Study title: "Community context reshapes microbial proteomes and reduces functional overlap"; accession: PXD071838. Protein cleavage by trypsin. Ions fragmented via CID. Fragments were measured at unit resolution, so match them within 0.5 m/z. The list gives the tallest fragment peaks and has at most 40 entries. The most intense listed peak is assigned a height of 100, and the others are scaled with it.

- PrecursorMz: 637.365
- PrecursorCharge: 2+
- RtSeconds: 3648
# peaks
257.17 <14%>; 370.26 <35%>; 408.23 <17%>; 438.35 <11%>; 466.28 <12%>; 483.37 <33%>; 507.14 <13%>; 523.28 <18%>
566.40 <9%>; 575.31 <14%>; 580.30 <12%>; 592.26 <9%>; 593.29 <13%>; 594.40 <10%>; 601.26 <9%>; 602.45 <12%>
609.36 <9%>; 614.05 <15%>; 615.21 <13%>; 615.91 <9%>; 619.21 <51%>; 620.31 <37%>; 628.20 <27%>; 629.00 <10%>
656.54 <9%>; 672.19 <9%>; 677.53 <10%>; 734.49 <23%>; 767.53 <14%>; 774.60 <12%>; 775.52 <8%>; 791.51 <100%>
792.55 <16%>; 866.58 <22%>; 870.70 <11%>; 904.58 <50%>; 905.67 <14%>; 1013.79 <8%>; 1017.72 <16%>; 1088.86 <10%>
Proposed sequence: NAALLGGGLVFNK (0.99)
Elemental formula: C58H96N16O16
Monoisotopic mass: 1272.7190 Da
Protein: M18 family aminopeptidase (SAMN02745229_02352, A0A1M5ZKM1)
Location: 386-398
Observed mass: 1272.715 Da
Order taken from the database: N1-A3, G8-L9, F11-K13
Explained peaks:
mz,ion
257.17,b3
370.26,b4
408.23,y3
466.28,b5-17
483.37,b5
523.28,b6-17
580.30,b7-17 or y12^2
602.45,y5-18
677.53,y6
734.49,y7
767.53,b9
791.51,y8
792.55,y8+i
866.58,b10
904.58,y9
905.67,y9+i
1017.72,y10